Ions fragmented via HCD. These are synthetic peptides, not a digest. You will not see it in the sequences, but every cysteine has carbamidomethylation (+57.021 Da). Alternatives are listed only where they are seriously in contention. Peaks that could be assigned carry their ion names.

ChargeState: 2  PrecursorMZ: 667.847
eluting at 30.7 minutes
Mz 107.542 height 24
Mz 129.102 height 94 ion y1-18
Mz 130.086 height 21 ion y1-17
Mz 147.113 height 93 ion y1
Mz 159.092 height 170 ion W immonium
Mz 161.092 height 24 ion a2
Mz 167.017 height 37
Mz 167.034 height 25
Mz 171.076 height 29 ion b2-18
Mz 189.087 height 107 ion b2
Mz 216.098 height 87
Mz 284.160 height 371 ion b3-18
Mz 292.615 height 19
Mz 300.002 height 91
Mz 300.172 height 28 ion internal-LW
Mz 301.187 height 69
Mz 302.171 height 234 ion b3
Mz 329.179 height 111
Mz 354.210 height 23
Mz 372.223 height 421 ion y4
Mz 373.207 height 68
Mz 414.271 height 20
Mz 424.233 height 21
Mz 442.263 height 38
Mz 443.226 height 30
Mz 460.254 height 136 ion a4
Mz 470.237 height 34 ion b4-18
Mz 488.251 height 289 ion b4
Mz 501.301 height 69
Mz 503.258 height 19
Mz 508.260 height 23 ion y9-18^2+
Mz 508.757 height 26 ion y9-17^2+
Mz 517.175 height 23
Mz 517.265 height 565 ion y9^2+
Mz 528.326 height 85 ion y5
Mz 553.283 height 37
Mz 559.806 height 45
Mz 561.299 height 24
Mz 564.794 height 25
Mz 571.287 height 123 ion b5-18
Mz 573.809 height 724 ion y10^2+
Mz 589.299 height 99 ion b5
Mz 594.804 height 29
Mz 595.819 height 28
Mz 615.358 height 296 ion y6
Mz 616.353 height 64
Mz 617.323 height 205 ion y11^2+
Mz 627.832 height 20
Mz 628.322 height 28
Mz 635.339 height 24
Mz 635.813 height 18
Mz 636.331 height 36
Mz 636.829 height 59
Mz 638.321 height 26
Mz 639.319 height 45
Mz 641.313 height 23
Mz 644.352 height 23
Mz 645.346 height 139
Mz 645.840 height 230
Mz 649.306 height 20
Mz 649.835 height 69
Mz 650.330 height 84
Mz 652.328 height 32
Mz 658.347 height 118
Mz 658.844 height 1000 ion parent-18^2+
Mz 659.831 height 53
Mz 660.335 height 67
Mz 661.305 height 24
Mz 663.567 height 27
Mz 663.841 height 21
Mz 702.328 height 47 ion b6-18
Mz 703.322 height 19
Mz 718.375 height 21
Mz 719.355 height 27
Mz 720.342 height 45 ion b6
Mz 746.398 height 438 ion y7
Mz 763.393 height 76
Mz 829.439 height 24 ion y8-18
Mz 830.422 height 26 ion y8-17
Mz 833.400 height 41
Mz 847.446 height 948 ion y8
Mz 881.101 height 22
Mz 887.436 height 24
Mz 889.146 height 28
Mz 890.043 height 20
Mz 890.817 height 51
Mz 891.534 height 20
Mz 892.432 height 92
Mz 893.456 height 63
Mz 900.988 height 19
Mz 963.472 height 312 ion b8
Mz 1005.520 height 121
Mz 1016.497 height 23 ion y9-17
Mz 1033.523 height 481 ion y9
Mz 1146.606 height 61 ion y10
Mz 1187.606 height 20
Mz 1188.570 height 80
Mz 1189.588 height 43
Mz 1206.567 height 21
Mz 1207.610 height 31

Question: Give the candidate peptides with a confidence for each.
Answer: TSLWTMSRPGAK
How sure: 99%

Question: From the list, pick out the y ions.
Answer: y1, y4, y5, y6, y7, y8, y9, y10 and y11.